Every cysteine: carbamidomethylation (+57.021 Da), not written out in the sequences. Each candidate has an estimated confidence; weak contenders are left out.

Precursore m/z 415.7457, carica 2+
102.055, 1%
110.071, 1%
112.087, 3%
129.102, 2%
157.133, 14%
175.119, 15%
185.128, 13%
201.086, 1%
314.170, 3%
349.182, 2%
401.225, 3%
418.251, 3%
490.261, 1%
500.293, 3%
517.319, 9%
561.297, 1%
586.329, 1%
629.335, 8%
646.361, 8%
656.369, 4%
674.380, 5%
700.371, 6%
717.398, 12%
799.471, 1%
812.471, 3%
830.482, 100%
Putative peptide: LAEVSRR
Chance of being right: 99%
Also possible: -
Modifications: none | Molecular formula: C34H63N13O11 | Mass error: -0.2 ppm | Cleavages seen: 5 of 6 | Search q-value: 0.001 | Measured neutral mass: 829.477 Da | Residues whose order the peaks leave open: S5-R6
Peak labels: y1 at 175.119 | y3 at 418.251 | y4 at 517.319 | y5 at 646.361 | y6 at 717.398 | b2 at 185.128 | b3 at 314.170 | b6 at 656.369 | y3-NH3 at 401.225 | y4-NH3 at 500.293 | y5-NH3 at 629.335 | y6-NH3 at 700.371 | a2 at 157.133 | prec at 830.482 | int. AE at 201.086 | immonium E at 102.055 | immonium R-NH3 at 112.087

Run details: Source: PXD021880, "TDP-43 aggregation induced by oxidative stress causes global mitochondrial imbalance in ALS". Taxonomy: Mus musculus. The sample was digested using trypsin. The mass spectrometer was Q Exactive HF. These are deconvoluted peaks, so an ion of higher charge, the precursor included, can appear at its 1+ m/z.